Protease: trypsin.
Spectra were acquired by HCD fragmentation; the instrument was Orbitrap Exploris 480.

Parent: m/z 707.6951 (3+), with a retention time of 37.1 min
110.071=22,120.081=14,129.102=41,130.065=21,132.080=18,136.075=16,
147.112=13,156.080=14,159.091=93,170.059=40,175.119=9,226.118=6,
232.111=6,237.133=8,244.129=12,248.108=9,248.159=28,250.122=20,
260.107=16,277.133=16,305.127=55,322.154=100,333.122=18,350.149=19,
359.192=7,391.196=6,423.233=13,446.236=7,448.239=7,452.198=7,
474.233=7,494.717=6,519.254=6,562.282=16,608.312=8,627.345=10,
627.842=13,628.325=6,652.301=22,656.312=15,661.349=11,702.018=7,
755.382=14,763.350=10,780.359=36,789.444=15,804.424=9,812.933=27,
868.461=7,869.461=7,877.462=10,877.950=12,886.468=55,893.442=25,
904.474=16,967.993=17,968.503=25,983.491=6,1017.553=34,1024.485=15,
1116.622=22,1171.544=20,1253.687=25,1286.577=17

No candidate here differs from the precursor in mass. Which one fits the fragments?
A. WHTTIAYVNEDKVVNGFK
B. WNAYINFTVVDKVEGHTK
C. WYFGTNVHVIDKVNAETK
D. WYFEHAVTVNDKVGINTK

C: WYFGTNVHVIDKVNAETK. How many b and y ions does each candidate match? 2 for A, 3 for B, 15 for C and 6 for D.

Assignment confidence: high
Fragment assignments: 147.112 y1, 248.159 y2, 448.239 y4, 562.282 y5, 661.349 y6, 789.444 y7, 904.474 y8, 1017.553 y9, 1116.622 y10, 1253.687 y11, 627.345 y11 2+, 812.933 y15 2+, 886.468 y16 2+, 967.993 y17 2+, 350.149 b2, 129.102 y1-H2O, 359.192 y3-H2O, 804.424 y15-NH3 2+, 877.462 y16-H2O 2+, 877.950 y16-NH3 2+, 494.717 b8-NH3 2+, 322.154 a2, 702.018 parent-NH3 3+, 237.133 internal VH, 244.129 internal DK, 110.071 Imm-H, 120.081 Imm-F, 136.075 Imm-Y, 159.091 Imm-W, 627.842 y11 2+ isotope, 968.503 y17 2+ isotope